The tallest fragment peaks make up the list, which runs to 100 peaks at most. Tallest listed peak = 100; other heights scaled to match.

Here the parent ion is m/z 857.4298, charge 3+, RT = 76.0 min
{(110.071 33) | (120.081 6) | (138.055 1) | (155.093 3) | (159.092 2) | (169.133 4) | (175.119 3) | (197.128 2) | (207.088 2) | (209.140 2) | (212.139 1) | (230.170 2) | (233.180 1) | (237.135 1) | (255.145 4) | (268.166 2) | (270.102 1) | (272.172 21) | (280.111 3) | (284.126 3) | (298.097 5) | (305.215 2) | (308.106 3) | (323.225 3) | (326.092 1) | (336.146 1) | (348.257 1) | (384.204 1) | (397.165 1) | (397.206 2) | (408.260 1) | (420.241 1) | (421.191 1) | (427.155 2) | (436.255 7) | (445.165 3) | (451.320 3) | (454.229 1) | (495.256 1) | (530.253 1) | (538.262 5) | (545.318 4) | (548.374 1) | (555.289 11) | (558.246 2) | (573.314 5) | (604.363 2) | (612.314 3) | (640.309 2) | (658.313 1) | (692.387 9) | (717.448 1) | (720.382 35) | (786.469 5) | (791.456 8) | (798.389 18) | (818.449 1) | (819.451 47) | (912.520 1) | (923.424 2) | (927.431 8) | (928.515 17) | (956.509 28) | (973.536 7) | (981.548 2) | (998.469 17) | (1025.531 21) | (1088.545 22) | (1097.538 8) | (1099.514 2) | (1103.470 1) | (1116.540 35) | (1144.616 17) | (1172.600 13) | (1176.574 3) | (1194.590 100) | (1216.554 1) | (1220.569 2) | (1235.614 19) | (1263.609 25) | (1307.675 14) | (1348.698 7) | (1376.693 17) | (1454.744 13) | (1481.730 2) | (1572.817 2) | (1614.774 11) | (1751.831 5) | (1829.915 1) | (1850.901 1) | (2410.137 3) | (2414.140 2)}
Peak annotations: 175.119 [y1], 272.172 [y2], 555.289 [y5], 798.389 [y7], 927.431 [y8], 998.469 [y9], 1097.538 [y10], 1194.590 [y11], 1307.675 [y12], 1454.744 [y13], 1614.774 [y14], 1751.831 [y15], 1850.901 [y16], 436.255 [b1], 573.314 [b2], 720.382 [b3], 819.451 [b4], 956.509 [b5], 1116.540 [b6], 1263.609 [b7], 1376.693 [b8], 1572.817 [b10], 1829.915 [b13], 255.145 [y2-NH3], 538.262 [y5-NH3], 1176.574 [y11-H2O], 408.260 [a1], 545.318 [a2], 692.387 [a3], 791.456 [a4], 928.515 [a5], 1088.545 [a6], 1235.614 [a7], 1348.698 [a8], 169.133 [int(PV-CO)], 197.128 [int(PV)], 209.140 [int(VH-CO)], 237.135 [int(VH)], 268.166 [int(PVA)], 270.102 [int(HC[+57.0215]-CO)], 280.111 [int(C[+57.0215]F-CO)], 284.126 [int(PGE)], 298.097 [int(HC[+57.0215])], 308.106 [int(C[+57.0215]F)], 384.204 [int(HFV)], 397.165 [int(VHC[+57.0215])], 397.206 [int(PVAE)], 421.191 [int(C[+57.0215]FL)], 445.165 [int(HC[+57.0215]F)], 454.229 [int(PVAEG)], 558.246 [int(HC[+57.0215]FL)], 640.309 [int(PVAEGW)], 110.071 [immonium H], 120.081 [immonium F], 159.092 [immonium W], 305.215 [tag ion]
Putative peptide: [+304.2071]-MHFVHC[+57.0215]FLPVAEGWPGEPR
Probability: 0.99
Modified residues: a TMTpro tag on the N-terminus and carbamidomethylation on C6; Calculated mass: 2569.2683 Da; Precursor error: -0.3 ppm; Backbone bonds with an ion: 16 of 18; Taxon: Rattus norvegicus; Observed mass: 2569.268 Da

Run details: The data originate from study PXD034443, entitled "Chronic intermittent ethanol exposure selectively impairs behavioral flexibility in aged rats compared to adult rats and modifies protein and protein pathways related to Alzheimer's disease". Organism(s): Rattus norvegicus. Sample conditions: material: hippocampus; time: aged (70 weeks old at start); tmt mix: ethanol gavage and water gavage rats; fraction: 16. The proteins were cleaved with trypsin. Spectrometer: Q Exactive HF.